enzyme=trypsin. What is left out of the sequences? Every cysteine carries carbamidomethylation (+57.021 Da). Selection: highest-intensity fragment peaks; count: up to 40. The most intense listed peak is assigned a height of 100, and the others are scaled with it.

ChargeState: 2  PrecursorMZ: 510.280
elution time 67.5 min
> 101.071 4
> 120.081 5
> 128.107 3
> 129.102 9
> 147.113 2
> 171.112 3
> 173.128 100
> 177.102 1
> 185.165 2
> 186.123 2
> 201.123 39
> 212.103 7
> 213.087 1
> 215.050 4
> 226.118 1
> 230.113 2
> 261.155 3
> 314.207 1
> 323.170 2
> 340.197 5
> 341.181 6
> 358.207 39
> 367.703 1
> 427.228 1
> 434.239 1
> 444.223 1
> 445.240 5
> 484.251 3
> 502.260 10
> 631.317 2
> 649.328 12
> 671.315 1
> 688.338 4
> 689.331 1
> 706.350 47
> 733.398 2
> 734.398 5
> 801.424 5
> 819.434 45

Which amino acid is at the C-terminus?
Lysine, symbol K.

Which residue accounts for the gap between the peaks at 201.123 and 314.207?
They sit 113.084 apart, and that matches leucine or isoleucine (L/I) (residue mass 113.084).

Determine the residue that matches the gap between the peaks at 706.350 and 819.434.
The spacing comes out at 113.084. That corresponds to leucine or isoleucine (L/I), residue mass 113.084.

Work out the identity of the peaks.
129.10 → y1-H2O
147.11 → y1
171.11 → internal-IG
173.13 → a2
201.12 → b2
212.10 → internal-PN
226.12 → internal-GAP
261.16 → y2
314.21 → b3
340.20 → y3-H2O
341.18 → y3-NH3
358.21 → y3
649.33 → y6
706.35 → y7
819.43 → y8

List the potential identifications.
1. TVIGYGAPNK: almost certain, 99%

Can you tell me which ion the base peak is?
mz=173.128; ion=a2; description=the first 2 residues (TV), charge 1+, minus CO